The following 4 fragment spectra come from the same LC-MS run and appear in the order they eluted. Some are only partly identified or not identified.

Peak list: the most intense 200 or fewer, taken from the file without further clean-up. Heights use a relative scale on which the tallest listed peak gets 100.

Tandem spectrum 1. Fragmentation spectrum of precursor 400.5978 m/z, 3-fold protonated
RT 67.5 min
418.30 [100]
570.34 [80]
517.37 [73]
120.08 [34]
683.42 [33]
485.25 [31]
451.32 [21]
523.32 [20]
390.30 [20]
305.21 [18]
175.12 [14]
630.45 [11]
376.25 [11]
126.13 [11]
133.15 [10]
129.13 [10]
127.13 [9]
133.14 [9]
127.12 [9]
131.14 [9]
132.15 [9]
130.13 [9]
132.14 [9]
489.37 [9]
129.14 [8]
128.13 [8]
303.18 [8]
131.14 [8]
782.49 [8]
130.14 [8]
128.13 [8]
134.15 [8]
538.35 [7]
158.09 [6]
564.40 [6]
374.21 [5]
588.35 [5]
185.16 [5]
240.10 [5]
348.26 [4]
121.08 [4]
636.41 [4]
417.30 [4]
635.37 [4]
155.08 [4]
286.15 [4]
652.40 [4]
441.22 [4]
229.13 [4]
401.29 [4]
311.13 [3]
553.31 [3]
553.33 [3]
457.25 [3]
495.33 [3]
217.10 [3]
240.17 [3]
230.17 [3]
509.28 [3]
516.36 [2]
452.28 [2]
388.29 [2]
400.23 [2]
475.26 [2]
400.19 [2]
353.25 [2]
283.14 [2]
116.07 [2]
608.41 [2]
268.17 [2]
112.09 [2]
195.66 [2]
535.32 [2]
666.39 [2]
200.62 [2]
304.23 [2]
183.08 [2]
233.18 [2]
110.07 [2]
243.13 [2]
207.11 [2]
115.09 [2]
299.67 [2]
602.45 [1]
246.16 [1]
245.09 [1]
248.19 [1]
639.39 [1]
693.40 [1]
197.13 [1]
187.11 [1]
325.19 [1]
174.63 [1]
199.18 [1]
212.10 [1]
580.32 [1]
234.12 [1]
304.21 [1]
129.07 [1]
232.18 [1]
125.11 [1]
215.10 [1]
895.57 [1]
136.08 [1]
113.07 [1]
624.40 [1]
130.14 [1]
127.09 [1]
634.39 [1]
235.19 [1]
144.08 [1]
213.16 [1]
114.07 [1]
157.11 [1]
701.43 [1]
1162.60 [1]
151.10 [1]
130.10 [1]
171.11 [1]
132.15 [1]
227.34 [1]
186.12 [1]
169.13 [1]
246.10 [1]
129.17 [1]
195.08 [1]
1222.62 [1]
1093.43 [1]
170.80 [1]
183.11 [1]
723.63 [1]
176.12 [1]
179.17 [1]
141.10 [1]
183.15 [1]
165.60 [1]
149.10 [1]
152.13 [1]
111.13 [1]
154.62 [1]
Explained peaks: 175.12 -> y1 | 246.16 -> y2 | 303.18 -> y3 | 374.21 -> y4 | 457.25 -> y5 | 229.13 -> y5++ | 570.34 -> y6 | 683.42 -> y7 | 782.49 -> y8 | 418.30 -> b1 | 517.37 -> b2 | 630.45 -> b3 | 157.11 -> y1-H2O | 158.09 -> y1-NH3 | 286.15 -> y3-NH3 | 553.31 -> y6-NH3 | 666.39 -> y7-NH3 | 390.30 -> a1 | 489.37 -> a2 | 602.45 -> a3 | 127.09 -> int(T[-18.0106]A-CO) | 129.07 -> int(AG) | 155.08 -> int(T[-18.0106]A) | 169.13 -> int(IT[-18.0106]-CO) | 185.16 -> int(VI-CO) | 197.13 -> int(IT[-18.0106]) | 212.10 -> int(T[-18.0106]AG) | 213.16 -> int(VI) | 268.17 -> int(IT[-18.0106]A) | 283.14 -> int(T[-18.0106]AGA) | 325.19 -> int(IT[-18.0106]AG) | 112.09 -> imm. R-NH3 | 305.21 -> cleaved tag | 126.13 -> reporter ion | 127.12 -> reporter ion | 127.13 -> reporter ion | 128.13 -> reporter ion | 128.13 -> reporter ion | 129.13 -> reporter ion | 129.14 -> reporter ion | 130.13 -> reporter ion | 130.14 -> reporter ion | 130.14 -> reporter ion | 131.14 -> reporter ion | 131.14 -> reporter ion | 132.14 -> reporter ion | 132.15 -> reporter ion | 132.15 -> reporter ion | 133.14 -> reporter ion | 133.15 -> reporter ion | 134.15 -> reporter ion | 176.12 -> y1 isotope
Potential peptides:
1. [+304.2071]-LVIIT[-18.0106]AGAR	uncertain, 60%

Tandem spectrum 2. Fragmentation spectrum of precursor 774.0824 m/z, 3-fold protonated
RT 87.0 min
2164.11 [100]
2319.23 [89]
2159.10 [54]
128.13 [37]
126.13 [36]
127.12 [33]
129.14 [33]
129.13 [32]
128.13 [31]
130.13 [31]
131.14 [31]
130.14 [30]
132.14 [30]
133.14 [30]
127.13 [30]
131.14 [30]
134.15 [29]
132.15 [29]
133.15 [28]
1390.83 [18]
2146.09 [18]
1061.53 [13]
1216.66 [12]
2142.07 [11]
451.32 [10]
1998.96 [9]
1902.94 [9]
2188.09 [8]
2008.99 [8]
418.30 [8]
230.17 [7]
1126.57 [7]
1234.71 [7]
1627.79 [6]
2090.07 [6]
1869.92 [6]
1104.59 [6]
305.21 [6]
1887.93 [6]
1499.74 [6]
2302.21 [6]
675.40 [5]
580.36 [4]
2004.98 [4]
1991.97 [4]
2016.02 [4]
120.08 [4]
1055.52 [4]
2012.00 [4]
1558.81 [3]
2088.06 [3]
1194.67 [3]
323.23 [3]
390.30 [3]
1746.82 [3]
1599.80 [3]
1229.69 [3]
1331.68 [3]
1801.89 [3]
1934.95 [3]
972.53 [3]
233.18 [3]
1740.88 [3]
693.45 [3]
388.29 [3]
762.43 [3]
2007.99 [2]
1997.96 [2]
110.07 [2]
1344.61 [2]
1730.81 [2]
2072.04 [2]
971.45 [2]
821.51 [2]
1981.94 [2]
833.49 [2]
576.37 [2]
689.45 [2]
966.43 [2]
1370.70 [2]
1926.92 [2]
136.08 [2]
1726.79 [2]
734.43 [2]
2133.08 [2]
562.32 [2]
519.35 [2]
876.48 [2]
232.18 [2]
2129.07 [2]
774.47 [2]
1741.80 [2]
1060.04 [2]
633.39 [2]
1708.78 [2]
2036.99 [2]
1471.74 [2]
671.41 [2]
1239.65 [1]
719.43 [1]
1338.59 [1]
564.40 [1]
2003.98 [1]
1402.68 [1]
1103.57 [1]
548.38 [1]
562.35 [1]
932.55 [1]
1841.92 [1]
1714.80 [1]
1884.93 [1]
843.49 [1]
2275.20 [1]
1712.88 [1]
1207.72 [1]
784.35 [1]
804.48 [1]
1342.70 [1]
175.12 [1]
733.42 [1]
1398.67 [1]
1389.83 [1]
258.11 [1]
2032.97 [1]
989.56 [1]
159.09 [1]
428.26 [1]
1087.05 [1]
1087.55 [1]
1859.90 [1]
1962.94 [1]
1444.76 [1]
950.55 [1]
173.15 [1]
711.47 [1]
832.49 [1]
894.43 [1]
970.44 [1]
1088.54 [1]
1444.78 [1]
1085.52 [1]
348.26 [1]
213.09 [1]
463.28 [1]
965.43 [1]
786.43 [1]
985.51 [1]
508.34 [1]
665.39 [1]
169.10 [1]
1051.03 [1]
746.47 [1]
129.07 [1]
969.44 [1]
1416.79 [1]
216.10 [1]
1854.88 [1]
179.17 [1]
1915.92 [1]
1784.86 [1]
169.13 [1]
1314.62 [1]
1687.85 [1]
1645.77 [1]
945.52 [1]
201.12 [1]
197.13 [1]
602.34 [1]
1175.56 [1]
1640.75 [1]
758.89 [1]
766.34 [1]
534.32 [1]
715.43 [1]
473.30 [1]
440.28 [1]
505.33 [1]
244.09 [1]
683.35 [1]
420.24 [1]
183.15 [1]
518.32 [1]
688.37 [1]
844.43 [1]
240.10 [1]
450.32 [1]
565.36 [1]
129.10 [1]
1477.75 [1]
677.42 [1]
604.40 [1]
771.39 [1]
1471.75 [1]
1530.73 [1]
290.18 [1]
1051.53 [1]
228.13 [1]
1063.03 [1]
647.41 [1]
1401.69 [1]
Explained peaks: 451.32 -> y1 | 580.36 -> y2 | 693.45 -> y3 | 821.51 -> y4 | 950.55 -> y5 | 1194.67 -> y7 | 1331.68 -> y8 | 1444.76 -> y9 | 1558.81 -> y10 | 1687.85 -> y11 | 844.43 -> y11++ | 1801.89 -> y12 | 1902.94 -> y13 | 418.30 -> b1 | 519.35 -> b2 | 633.39 -> b3 | 762.43 -> b4 | 876.48 -> b5 | 989.56 -> b6 | 1126.57 -> b7 | 1239.65 -> b8 | 1370.70 -> b9 | 1499.74 -> b10 | 1627.79 -> b11 | 1740.88 -> b12 | 1869.92 -> b13 | 562.35 -> y2-H2O | 804.48 -> y4-NH3 | 771.39 -> y10-NH3++ | 1784.86 -> y12-NH3 | 1884.93 -> y13-H2O | 972.53 -> b6-NH3 | 390.30 -> a1 | 1342.70 -> a9 | 1471.74 -> a10 | 1599.80 -> a11 | 1712.88 -> a12 | 1841.92 -> a13 | 305.21 -> cleaved tag | 126.13 -> reporter ion | 127.12 -> reporter ion | 127.13 -> reporter ion | 128.13 -> reporter ion | 128.13 -> reporter ion | 129.13 -> reporter ion | 129.14 -> reporter ion | 130.13 -> reporter ion | 130.14 -> reporter ion | 131.14 -> reporter ion | 131.14 -> reporter ion | 132.14 -> reporter ion | 132.15 -> reporter ion | 133.14 -> reporter ion | 133.15 -> reporter ion | 134.15 -> reporter ion
Potential peptides:
1. [+304.2071]-LTNENLDLMEQLEK[+304.2071] + a sodium ion in place of a proton (+21.982 Da) (site open)	probable, 90%

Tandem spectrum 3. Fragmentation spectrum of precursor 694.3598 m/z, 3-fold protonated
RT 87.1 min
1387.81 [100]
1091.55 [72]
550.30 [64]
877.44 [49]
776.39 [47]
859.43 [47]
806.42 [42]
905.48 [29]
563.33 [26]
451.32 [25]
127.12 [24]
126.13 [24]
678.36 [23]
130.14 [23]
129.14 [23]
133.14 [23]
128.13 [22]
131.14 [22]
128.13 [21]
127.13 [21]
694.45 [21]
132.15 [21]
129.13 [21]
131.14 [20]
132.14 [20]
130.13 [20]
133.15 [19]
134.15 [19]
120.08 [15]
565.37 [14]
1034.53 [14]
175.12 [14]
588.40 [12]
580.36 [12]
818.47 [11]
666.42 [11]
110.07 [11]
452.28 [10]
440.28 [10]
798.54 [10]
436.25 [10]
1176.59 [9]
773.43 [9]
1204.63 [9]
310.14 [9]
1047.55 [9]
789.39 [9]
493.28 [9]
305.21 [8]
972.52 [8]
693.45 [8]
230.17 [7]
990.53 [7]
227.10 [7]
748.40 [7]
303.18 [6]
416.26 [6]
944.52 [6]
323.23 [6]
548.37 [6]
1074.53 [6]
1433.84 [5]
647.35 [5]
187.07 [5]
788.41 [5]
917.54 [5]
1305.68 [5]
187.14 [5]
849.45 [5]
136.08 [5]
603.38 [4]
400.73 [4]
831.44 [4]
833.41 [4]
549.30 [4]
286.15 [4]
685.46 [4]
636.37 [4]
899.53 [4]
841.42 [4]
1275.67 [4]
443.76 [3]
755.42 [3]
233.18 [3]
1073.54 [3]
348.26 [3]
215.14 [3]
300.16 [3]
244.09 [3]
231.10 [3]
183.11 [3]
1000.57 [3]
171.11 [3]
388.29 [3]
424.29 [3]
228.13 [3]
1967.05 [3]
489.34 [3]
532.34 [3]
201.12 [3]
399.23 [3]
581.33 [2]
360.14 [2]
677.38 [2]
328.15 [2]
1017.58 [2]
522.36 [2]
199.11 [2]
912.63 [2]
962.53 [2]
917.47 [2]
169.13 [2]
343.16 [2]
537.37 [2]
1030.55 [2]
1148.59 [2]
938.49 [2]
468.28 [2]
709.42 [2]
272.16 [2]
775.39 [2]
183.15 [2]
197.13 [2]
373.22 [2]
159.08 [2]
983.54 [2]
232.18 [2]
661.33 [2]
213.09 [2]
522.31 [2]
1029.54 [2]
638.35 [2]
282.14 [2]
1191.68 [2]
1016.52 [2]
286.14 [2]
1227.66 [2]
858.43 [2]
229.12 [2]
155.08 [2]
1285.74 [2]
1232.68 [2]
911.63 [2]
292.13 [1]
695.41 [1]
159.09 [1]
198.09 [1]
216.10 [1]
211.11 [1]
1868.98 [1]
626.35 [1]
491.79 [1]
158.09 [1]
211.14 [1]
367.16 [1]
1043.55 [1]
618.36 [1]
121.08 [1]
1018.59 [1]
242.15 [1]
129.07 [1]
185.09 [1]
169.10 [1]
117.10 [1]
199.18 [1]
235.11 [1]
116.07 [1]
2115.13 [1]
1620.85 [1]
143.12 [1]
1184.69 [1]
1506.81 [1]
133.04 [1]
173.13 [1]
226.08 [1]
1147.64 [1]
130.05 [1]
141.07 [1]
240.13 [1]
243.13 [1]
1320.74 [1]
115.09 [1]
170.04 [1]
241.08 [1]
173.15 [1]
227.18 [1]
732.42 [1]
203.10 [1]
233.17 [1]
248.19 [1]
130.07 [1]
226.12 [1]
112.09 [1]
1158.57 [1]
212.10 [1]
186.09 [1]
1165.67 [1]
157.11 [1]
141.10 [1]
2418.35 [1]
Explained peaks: 175.12 -> y1 | 303.18 -> y2 | 416.26 -> y3 | 563.33 -> y4 | 678.36 -> y5 | 806.42 -> y6 | 905.48 -> y7 | 1034.53 -> y8 | 1091.55 -> y9 | 1204.63 -> y10 | 1305.68 -> y11 | 436.25 -> b1 | 493.28 -> b2 | 550.30 -> b3 | 647.35 -> b4 | 776.39 -> b5 | 877.44 -> b6 | 990.53 -> b7 | 1047.55 -> b8 | 1176.59 -> b9 | 1275.67 -> b10 | 157.11 -> y1-H2O | 158.09 -> y1-NH3 | 286.15 -> y2-NH3 | 399.23 -> y3-NH3 | 661.33 -> y5-NH3 | 788.41 -> y6-H2O | 789.39 -> y6-NH3 | 1016.52 -> y8-H2O | 1073.54 -> y9-H2O | 1074.53 -> y9-NH3 | 859.43 -> b6-H2O | 972.52 -> b7-H2O | 1029.54 -> b8-H2O | 1158.57 -> b9-H2O | 522.31 -> a3 | 748.40 -> a5 | 849.45 -> a6 | 962.53 -> a7 | 1148.59 -> a9 | 143.12 -> int(LG-CO) | 155.08 -> int(GP) | 159.08 -> int(GE-CO) | 171.11 -> int(LG) | 187.07 -> int(GE) | 187.14 -> int(TL-CO) | 197.13 -> int(TL-H2O) | 199.11 -> int(PE-CO) | 201.12 -> int(EV-CO) | 203.10 -> int(ET-CO) | 211.11 -> int(EV-H2O) | 212.10 -> int(GGP) | 213.09 -> int(ET-H2O) | 215.14 -> int(TL) | 216.10 -> int(QD-CO) | 227.10 -> int(PE) | 228.13 -> int(VQ) | 229.12 -> int(EV) | 231.10 -> int(ET) | 242.15 -> int(LQ) | 244.09 -> int(QD) | 272.16 -> int(TLG) | 282.14 -> int(LGE-H2O) | 286.14 -> int(GEV) | 300.16 -> int(LGE) | 310.14 -> int(PET-H2O) | 328.15 -> int(PET) | 343.16 -> int(VQD) | 112.09 -> imm. R-NH3 | 120.08 -> imm. F | 305.21 -> cleaved tag | 126.13 -> reporter ion | 127.12 -> reporter ion | 127.13 -> reporter ion | 128.13 -> reporter ion | 128.13 -> reporter ion | 129.13 -> reporter ion | 129.14 -> reporter ion | 130.13 -> reporter ion | 130.14 -> reporter ion | 131.14 -> reporter ion | 131.14 -> reporter ion | 132.14 -> reporter ion | 132.15 -> reporter ion | 133.14 -> reporter ion | 133.15 -> reporter ion | 134.15 -> reporter ion | 121.08 -> imm. F isotope
Potential peptides:
1. [+304.2071]-MGGPETLGEVQDFLQR	secure, 99%
Modifications: a TMTpro tag on the N-terminus
Calculated mass: 2080.0584 Da
Cleavages seen: 15 of 15
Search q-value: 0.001
Residues whose order the peaks leave open: none

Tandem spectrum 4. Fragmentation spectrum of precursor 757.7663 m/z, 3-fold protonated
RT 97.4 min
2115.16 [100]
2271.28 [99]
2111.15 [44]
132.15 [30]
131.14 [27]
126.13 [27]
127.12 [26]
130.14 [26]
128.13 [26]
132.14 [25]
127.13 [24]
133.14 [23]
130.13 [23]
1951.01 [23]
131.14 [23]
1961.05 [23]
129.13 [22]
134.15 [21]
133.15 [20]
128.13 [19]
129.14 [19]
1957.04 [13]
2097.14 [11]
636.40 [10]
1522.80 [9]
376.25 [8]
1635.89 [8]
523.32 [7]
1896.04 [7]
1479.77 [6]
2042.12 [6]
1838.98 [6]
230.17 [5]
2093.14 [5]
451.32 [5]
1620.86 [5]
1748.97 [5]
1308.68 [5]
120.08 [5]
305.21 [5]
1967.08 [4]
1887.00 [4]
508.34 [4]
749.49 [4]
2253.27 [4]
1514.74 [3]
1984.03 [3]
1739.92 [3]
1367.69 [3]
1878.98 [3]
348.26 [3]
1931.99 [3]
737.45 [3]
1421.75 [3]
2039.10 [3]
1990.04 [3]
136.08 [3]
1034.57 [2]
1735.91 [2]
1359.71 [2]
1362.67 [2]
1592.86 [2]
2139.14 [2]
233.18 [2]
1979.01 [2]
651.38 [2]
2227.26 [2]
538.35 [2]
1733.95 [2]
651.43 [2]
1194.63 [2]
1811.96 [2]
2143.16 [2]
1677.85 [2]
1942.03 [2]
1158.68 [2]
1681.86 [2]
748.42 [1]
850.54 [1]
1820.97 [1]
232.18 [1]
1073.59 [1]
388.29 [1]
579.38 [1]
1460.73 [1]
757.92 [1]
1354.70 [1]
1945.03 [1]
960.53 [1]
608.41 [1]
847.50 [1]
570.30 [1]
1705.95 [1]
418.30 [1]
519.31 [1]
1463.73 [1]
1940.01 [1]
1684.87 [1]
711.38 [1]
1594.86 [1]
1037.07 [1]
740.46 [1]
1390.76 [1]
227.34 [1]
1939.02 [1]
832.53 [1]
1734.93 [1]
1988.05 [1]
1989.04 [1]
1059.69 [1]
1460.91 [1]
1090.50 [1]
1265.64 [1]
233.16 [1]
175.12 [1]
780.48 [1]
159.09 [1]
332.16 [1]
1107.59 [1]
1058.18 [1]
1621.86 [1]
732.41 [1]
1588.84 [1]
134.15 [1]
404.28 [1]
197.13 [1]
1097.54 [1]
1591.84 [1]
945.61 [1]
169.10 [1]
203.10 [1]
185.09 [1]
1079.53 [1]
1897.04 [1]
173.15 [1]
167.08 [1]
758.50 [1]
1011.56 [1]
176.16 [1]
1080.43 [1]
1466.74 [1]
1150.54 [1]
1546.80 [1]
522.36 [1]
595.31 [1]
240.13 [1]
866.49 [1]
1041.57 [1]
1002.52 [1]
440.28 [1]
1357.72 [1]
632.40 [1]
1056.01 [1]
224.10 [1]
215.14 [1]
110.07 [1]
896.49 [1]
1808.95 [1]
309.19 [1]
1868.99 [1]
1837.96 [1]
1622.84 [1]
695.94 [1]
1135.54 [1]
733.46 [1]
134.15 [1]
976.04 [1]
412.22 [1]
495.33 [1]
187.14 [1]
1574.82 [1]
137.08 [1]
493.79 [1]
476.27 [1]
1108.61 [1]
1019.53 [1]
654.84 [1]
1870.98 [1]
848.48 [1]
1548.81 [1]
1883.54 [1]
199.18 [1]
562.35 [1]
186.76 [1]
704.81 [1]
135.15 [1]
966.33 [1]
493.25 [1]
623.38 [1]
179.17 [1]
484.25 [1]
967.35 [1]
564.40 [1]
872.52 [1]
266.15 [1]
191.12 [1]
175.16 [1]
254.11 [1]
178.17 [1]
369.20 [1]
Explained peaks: 451.32 -> y1 | 538.35 -> y2 | 651.43 -> y3 | 960.53 -> y6 | 1107.59 -> y7 | 1194.63 -> y8 | 1308.68 -> y9 | 654.84 -> y9++ | 1421.75 -> y10 | 711.38 -> y10++ | 1522.80 -> y11 | 1635.89 -> y12 | 1748.97 -> y13 | 1896.04 -> y14 | 376.25 -> b1 | 523.32 -> b2 | 636.40 -> b3 | 749.49 -> b4 | 850.54 -> b5 | 1620.86 -> b12 | 1733.95 -> b13 | 1820.97 -> b14 | 832.53 -> b5-H2O | 945.61 -> b6-H2O | 348.26 -> a1 | 495.33 -> a2 | 608.41 -> a3 | 1592.86 -> a12 | 1705.95 -> a13 | 2271.28 -> precursor | 120.08 -> imm. F | 305.21 -> cleaved tag | 126.13 -> reporter ion | 127.12 -> reporter ion | 127.13 -> reporter ion | 128.13 -> reporter ion | 128.13 -> reporter ion | 129.13 -> reporter ion | 129.14 -> reporter ion | 130.13 -> reporter ion | 130.14 -> reporter ion | 131.14 -> reporter ion | 131.14 -> reporter ion | 132.14 -> reporter ion | 132.15 -> reporter ion | 133.14 -> reporter ion | 133.15 -> reporter ion | 134.15 -> reporter ion | 134.15 -> reporter ion | 134.15 -> reporter ion | 135.15 -> reporter ion | 1621.86 -> b12 isotope | 1622.84 -> b12 2nd isotope | 1897.04 -> y14 isotope
Potential peptides:
1. [+304.2071]-AFIITINSFGTELSK[+304.2071] + a sodium ion in place of a proton (+21.982 Da) (site open)	probable, 90%

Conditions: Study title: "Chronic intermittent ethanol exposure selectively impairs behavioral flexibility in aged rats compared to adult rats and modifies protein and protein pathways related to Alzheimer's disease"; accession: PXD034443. This sample is of Rattus norvegicus origin. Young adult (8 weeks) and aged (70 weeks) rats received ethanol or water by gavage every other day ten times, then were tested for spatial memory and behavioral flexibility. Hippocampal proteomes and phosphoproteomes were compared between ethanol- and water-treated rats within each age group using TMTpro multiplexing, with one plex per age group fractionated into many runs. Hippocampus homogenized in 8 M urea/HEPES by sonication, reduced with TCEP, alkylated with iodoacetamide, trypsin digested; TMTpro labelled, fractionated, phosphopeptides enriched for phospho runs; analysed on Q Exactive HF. Conditions of this sample: material: hippocampus; time: young adult (8 weeks old at start); tmt mix: ethanol gavage and water gavage rats; fraction: 22. Enzymatic digestion was performed using trypsin. Mass spectrometer: Q Exactive HF.